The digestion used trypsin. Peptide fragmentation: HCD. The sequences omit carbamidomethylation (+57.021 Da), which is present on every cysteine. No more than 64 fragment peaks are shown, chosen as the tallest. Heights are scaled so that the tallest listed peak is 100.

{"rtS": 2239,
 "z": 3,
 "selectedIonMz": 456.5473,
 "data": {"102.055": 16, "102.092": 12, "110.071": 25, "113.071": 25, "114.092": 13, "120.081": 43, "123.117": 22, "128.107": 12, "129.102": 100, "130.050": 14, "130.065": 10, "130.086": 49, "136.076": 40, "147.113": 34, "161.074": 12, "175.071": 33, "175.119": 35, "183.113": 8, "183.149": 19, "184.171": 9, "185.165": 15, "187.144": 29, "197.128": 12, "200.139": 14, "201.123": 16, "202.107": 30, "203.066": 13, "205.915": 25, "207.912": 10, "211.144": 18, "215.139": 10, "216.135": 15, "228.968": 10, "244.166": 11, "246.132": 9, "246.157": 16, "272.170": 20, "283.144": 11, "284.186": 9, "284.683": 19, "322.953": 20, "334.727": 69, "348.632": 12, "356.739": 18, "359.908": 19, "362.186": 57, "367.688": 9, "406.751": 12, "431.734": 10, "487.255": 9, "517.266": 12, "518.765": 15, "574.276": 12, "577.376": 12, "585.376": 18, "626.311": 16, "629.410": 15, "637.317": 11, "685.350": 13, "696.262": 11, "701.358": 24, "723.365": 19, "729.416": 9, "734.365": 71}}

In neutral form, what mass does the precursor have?
That works out to 1366.620 Da: (m/z − 1.00728) × 3.

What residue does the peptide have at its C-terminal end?
Arginine, written R.

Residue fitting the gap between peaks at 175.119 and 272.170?
The observed gap, 97.051, agrees with the residue mass of proline (P), 97.053.

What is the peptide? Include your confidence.
#1 DSESSKPSFMPR - 0.99

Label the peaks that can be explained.
- y6, 734.365
- imm F, 120.081
- y1, 175.119
- a2, 175.071
- y3(2+), 202.107
- y2, 272.170
- imm E, 102.055
- y9(2+), 518.765
- b2, 203.066
- y10-18(2+), 574.276
- y5, 637.317
- y7(2+), 431.734
- y6(2+), 367.688

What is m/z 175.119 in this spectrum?
m/z 175.119: y1, the last residue (R), charge 1+.

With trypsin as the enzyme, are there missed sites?
None were missed.